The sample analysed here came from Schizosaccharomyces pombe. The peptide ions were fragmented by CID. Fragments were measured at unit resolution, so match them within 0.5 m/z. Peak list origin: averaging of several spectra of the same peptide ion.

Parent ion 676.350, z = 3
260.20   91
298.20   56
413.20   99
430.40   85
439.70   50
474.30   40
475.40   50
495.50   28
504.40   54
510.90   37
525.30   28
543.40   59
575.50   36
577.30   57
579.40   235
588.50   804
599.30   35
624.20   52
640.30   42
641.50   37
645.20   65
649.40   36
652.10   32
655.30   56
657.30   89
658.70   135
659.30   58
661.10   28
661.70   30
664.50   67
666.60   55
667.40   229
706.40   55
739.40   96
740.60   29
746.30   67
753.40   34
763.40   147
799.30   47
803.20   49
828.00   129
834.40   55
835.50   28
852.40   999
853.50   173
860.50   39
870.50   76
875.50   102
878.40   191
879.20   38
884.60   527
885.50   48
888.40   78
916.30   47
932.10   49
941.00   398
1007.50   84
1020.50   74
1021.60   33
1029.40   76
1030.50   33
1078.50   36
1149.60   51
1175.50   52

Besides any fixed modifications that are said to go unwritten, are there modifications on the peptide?
Yes, record oxidation on M15.

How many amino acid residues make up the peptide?
It contains 19 residues.

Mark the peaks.
* 260.20 = y2 +LK
* 430.40 = y4 +GI
* 577.30 = y5 +M[+15.9949]
* 706.40 = y6 +E
* 763.40 = y7 +G
* 878.40 = y8 +D
* 439.70 = y8^2+
* 1007.50 = y9 +E
* 504.40 = y9^2+
* 1078.50 = y10 +A
* 1175.50 = y11 +P
* 588.50 = y11^2+
* 525.30 = b5
* 739.40 = b7 +VD
* 852.40 = b8 +I
* 475.40 = b9^2+ +P
* 1020.50 = b10 +A
* 510.90 = b10^2+
* 1149.60 = b11 +E
* 575.50 = b11^2+
* 828.00 = b16^2+
* 884.60 = b17^2+ +I
* 941.00 = b18^2+ +L
* 413.20 = y4-17
* 860.50 = y8-18
* 579.40 = y11-18^2+
* 875.50 = b17-18^2+
* 740.60 = b7 13C
* 853.50 = b8 13C
* 1021.60 = b10 13C

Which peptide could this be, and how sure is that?
VPVTQVDIPAEDGEM[+15.9949]GILK - 0.99

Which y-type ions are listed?
y2, y4, y5, y6, y7, y8, y9, y10 and y11.

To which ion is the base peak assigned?
The peak at m/z 852.40 comes from b8, that is, the first 8 residues (VPVTQVDI), charge 1+.

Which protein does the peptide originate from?
ATP synthase subunit delta, mitochondrial (atp16, Q9P6R6), residues 53 to 71.